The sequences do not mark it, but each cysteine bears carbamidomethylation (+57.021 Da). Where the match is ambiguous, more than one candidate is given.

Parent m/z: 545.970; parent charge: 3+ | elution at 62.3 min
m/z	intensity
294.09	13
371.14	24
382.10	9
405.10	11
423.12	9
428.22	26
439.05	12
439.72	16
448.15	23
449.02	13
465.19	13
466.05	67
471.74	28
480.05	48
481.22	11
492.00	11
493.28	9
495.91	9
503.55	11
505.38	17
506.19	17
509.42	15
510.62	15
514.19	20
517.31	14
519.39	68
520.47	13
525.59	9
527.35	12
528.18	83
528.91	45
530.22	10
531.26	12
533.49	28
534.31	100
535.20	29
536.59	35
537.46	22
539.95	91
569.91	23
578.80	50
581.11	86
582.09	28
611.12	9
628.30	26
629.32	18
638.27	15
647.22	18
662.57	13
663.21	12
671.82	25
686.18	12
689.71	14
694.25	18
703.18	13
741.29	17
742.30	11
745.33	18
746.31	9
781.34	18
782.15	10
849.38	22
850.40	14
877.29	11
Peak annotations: 294.09: y2 | 423.12: y3 | 480.05: y4 | 581.11: y5 | 694.25: y6 | 781.34: y7 | 448.15: y8++ | 628.30: b6 | 741.29: b7 | 371.14: b7++ | 471.74: b9++ | 528.18: b10++ | 578.80: b11++ | 671.82: b13++ | 405.10: y3-H2O | 519.39: b10-H2O++ | 428.22: b4 or b8++ | 745.33: b14++ or y14-H2O++ | 481.22: y4 isotope | 582.09: y5 isotope | 782.15: y7 isotope
Hits: {"KLSVEALNSLTGEFK": "confident"}
Modified residues: none
Calculated mass: 1634.8879 Da
Intensity explained: 42%
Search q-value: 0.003
Neutral mass: 1634.888 Da
Cleavage: one end was not made by the enzyme
Order taken from the database: K1-A6, F14-K15

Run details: Proteins were proteolysed with trypsin. Ion dissociation was performed by CID. Fragments were measured at unit resolution, so match them within 0.5 m/z.